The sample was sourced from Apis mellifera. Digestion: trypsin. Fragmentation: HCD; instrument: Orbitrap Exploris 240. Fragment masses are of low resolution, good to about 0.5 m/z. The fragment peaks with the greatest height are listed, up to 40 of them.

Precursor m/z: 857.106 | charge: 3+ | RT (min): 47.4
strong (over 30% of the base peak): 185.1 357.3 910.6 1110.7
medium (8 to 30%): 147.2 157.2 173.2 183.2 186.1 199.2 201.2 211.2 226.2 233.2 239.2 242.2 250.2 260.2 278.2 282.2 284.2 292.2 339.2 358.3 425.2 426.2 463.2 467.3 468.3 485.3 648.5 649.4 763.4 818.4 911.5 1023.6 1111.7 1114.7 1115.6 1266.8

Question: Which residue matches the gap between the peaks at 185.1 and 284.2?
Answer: It works out to 99.1, which fits valine (V) (residue mass 99.1).

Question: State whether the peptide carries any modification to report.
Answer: Nope.

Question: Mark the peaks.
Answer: 147.2 -> y1; 157.2 -> a2; 185.1 -> b2; 242.2 -> y2-18; 260.2 -> y2; 284.2 -> b3; 292.2 -> b6^2; 357.3 -> y3; 358.3 -> y3 M+1; 467.3 -> y4-18; 468.3 -> y4-17; 485.3 -> y4; 648.5 -> y5; 649.4 -> y5 M+1; 763.4 -> y6; 910.6 -> y7; 911.5 -> y7 M+1; 1023.6 -> y8; 1110.7 -> y9; 1111.7 -> y9 M+1; 1266.8 -> y11

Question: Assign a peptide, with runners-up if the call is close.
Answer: IAVPTTSGTGSETTGVSIFDYQPLK (prob. 0.99)